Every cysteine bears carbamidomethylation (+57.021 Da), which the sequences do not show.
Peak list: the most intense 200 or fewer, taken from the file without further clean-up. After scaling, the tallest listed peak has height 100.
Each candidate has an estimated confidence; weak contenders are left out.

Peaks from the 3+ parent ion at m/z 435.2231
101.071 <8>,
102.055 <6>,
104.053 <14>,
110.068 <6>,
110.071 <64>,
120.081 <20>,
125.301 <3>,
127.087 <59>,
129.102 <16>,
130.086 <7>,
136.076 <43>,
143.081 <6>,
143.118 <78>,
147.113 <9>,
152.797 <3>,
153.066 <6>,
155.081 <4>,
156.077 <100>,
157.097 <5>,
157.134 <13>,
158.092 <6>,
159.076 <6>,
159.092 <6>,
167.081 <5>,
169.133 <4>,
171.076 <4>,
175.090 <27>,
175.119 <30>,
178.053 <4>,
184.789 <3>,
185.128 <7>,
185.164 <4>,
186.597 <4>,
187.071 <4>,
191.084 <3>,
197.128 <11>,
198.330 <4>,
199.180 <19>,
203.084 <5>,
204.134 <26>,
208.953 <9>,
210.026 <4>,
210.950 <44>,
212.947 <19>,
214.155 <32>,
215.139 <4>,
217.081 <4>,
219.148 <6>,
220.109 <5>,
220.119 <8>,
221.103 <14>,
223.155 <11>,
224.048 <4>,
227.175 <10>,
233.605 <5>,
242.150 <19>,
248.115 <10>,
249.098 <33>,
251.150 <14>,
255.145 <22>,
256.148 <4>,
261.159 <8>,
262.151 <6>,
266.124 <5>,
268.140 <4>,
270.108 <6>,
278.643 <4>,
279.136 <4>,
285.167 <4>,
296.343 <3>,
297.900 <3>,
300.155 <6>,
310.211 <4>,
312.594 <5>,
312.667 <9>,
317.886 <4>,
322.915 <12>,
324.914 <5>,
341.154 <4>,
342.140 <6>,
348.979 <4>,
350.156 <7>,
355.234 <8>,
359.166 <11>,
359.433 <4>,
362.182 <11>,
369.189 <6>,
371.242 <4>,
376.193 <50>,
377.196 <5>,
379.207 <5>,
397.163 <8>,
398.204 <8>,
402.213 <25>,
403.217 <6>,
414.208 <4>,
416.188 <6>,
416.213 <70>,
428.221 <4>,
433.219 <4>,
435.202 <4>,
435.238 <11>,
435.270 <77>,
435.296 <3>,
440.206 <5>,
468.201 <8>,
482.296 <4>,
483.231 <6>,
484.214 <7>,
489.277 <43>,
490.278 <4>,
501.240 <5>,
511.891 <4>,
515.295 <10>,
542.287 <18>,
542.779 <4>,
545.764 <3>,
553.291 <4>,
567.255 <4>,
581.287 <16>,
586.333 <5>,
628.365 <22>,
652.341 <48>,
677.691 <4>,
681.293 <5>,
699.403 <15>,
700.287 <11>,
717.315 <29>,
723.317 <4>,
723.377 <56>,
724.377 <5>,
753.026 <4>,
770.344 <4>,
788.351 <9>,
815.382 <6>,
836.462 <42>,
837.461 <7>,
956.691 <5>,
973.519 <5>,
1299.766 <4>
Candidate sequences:
* AMQHIAYLNSR (high)
Molecular formula: C56H90N18O16S
Monoisotopic mass: 1302.6503 Da
Error: -2.2 ppm
Explained intensity: 31%
Residues the ladder does not order: A1-M2
Ion assignments: imm Q = 101.07, imm M = 104.05, imm H = 110.07, imm Y = 136.08, y1-NH3 = 158.09, a2 = 175.09, y1 = 175.12, b2 = 203.08, y2 = 262.15, y3-NH3 = 359.17, y3 = 376.19, y3 isotope = 377.20, int QHI = 379.21, int MQH = 397.16, a4 = 440.21, b4 = 468.20, y4 = 489.28, y4 isotope = 490.28, y9-H2O²⁺ = 542.29, y9-NH3²⁺ = 542.78, a5 = 553.29, b5 = 581.29, y5 = 652.34, y6 = 723.38, y6 isotope = 724.38, b7 = 815.38, y7 = 836.46, y7 isotope = 837.46, y8 = 973.52

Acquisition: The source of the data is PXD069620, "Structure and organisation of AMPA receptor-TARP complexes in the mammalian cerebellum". The sample was taken from Sus scrofa domesticus. Protein cleavage by trypsin. Tandem mass spectra were obtained on Q Exactive Plus by means of HCD fragmentation.